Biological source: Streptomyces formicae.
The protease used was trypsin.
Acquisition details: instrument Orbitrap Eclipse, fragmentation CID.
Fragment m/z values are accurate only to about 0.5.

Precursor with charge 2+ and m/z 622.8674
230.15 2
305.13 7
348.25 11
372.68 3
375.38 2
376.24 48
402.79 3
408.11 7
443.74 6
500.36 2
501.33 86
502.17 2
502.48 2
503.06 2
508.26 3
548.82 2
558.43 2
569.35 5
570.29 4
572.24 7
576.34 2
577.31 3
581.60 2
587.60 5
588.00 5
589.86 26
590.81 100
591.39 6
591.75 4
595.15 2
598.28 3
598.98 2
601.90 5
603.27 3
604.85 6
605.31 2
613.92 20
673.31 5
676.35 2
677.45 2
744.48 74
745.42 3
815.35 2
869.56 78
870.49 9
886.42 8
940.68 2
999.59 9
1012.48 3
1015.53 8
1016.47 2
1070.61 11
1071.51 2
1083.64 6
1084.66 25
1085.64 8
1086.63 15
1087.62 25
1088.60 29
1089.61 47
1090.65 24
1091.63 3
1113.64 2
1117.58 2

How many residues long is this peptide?
Peptide length = 10 residues.

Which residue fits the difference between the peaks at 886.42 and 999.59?
gap=113.17; residue=leucine or isoleucine (L/I); residue mass=113.08

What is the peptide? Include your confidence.
[TMTpro]-APVGDAALAR
Confidence: confident

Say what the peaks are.
501.33 is y5, 673.31 is y7, 869.56 is y9, 376.24 is b1, 572.24 is b3, 744.48 is b5, 886.42 is b7, 999.59 is b8, 1070.61 is b9, 598.28 is y6-H2O, 348.25 is a1, 613.92 is prec-H2O++, 502.17 is y5 M+1, 745.42 is b5 M+1, 870.49 is y9 M+1, 1071.51 is b9 M+1

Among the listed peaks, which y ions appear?
y5, y7 and y9.

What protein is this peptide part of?
Aldehyde dehydrogenase (KY5_0939c, A0A291Q385), residues 34 to 43.

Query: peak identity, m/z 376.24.
For m/z 376.24, the assignment is b1: the first residue (A), charge 1+.

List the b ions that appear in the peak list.
b1, b3, b5, b7, b8 and b9.